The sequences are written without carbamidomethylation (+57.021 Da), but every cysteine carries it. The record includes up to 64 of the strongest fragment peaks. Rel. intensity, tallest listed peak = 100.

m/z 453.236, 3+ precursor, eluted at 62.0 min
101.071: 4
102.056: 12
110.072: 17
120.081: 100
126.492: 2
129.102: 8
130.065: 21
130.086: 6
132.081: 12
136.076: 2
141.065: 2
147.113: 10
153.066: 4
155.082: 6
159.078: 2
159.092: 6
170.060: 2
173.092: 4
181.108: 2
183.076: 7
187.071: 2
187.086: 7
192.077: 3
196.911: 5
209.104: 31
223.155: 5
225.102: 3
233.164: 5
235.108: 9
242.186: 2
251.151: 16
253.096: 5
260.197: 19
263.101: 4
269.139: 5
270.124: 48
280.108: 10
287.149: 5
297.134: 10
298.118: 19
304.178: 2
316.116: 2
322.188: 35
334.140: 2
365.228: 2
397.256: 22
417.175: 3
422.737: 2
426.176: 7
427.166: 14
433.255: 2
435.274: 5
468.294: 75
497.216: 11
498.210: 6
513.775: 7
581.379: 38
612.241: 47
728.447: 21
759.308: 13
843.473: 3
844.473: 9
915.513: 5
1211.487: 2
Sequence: QWEADFLAHLK
Probability: 0.99
PTMs: none
Backbone bonds with an ion: 7 of 10
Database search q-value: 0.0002
Protein's organism: Sordaria macrospora
Matched peaks: imm F (120.081), y4 (468.294), b5-H2O (612.241), y5 (581.379), int(LAH) (322.188), int(AH) (209.104), y3 (397.256), y6 (728.447), y2 (260.197), b2-NH3 (298.118), imm H (110.072), int(HL) (251.151), b3-NH3 (427.166), b6-H2O (759.308), imm E (102.056), b4-H2O (497.216), b2-H2O (297.134), y1 (147.113), int(DF-CO) (235.108), y1-H2O (129.102), b3-H2O (426.176), y1-NH3 (130.086), imm W (159.092), int(HL-CO) (223.155), int(LAHL) (435.274), a2 (287.149), a1 (101.071), int(DF) (263.101), y7 (843.473), int(AD) (187.071), int(AD-CO) (159.078), int(EAD) (316.116), y2-H2O (242.186), int(ADF) (334.140), int(AH-CO) (181.108)

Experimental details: Source species: Sordaria macrospora. Sample conditions: strain: R19027 (wild type); genotype: wild type; genome: PRJNA391581; material: mycelium; time: 7 days; medium: BMM liquid medium; method: trypsin digestion, pH 8. Digested with trypsin.